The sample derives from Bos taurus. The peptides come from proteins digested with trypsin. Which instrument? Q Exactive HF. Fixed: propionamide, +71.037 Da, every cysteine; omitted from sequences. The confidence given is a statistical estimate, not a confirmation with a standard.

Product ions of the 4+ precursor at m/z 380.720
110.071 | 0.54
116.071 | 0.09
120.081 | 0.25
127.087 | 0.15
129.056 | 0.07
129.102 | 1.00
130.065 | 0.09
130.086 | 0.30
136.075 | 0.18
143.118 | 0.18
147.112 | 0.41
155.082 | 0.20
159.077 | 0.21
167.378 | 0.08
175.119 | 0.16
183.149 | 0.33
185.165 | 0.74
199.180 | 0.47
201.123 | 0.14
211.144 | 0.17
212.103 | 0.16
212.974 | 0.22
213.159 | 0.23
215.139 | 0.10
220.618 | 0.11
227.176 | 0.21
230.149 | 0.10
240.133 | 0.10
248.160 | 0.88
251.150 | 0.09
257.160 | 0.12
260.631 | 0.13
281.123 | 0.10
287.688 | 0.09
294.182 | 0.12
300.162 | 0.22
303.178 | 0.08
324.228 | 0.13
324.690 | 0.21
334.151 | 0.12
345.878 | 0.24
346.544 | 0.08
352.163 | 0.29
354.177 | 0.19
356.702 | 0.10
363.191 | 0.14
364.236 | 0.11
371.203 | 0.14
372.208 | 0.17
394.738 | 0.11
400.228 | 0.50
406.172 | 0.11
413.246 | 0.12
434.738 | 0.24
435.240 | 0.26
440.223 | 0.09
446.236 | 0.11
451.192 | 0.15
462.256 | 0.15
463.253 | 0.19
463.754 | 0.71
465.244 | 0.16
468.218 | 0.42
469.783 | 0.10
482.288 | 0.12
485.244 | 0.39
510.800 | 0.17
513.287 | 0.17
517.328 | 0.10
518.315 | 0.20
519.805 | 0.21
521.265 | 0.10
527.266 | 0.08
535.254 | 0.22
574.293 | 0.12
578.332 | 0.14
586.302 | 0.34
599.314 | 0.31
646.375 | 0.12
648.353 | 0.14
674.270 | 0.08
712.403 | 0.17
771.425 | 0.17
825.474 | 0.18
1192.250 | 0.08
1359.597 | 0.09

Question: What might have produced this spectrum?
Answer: KQNNPLLIHVDTK - 0.99

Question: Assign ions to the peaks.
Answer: imm H = 110.071, y2-NH3(2+) = 116.071, b2-H2O(2+) = 120.081, y1-H2O = 129.102, y1-NH3 = 130.086, y1 = 147.112, y2-H2O = 230.149, b2-NH3 = 240.133, y2 = 248.160, b2 = 257.160, y5(2+) = 300.162, PLL internal = 324.228, y9(3+) = 345.878, HVD internal = 352.163, b3-NH3 = 354.177, y6(2+) = 356.702, y3 = 363.191, LIH internal = 364.236, b3 = 371.203, y7(2+) = 413.246, y4 = 462.256, IHVD internal = 465.244, b4-NH3 = 468.218, y8(2+) = 469.783, b4 = 485.244, y9(2+) = 518.315, y5 = 599.314, y6 = 712.403, y7 = 825.474

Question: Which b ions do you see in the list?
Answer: b2, b3 and b4.

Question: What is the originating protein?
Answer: Prolyl endopeptidase (PREP, Q9XTA2), residues 665 to 677.

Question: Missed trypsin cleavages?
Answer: Count: 1. Location: after K1.

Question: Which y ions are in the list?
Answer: y1, y2, y3, y4, y5, y6, y7, y8 and y9.